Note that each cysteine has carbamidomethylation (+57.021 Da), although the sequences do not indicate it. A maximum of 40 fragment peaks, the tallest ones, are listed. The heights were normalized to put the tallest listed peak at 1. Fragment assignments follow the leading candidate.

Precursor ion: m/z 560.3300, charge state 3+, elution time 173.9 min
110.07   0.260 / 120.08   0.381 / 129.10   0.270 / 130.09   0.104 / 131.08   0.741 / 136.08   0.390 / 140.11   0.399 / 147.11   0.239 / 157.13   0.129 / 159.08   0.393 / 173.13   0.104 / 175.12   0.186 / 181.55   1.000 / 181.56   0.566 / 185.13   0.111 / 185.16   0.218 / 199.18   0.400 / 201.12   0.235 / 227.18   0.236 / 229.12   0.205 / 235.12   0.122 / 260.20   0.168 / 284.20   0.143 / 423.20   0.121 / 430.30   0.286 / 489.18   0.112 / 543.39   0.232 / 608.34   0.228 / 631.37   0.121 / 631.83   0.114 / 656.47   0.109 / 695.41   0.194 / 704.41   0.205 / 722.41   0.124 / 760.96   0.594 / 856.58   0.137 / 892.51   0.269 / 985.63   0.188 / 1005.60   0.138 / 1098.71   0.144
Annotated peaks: y1 = 147.11, y2 = 260.20, y4 = 430.30, y5 = 543.39, y6 = 656.47, y8 = 856.58, y9 = 985.63, y10 = 1098.71, y13++ = 704.41, y14++ = 760.96, b2 = 159.08, y1-H2O = 129.10, y1-NH3 = 130.09, y13-H2O++ = 695.41, a2 = 131.08, int(ILG) = 284.20, int(LS[+27.9949]GH) = 423.20, H immonium = 110.07
Top candidate: SALS[+27.9949]GHLETVILGLLK (prob. 0.85)
Elemental formula: C76H131N19O23; Theoretical neutral mass: 1677.9665 Da; Backbone bonds with an ion: 10 of 15; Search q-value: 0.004; Measured neutral mass: 1677.968 Da; Stretches of unproven order: S1-A2, S4-H6, T9-V10, G13-L14

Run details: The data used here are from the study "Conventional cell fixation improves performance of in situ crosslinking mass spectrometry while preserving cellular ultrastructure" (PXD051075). Species in the dataset: Escherichia coli and Homo sapiens. The sample: strain: A549; material: cells; treatment: no fixation; dose: 1 mM labeling reagent; time: 30 min labeling; medium: Ham's F-12K with 10% FBS. The sample was digested using trypsin. These are HCD spectra acquired on Orbitrap Eclipse.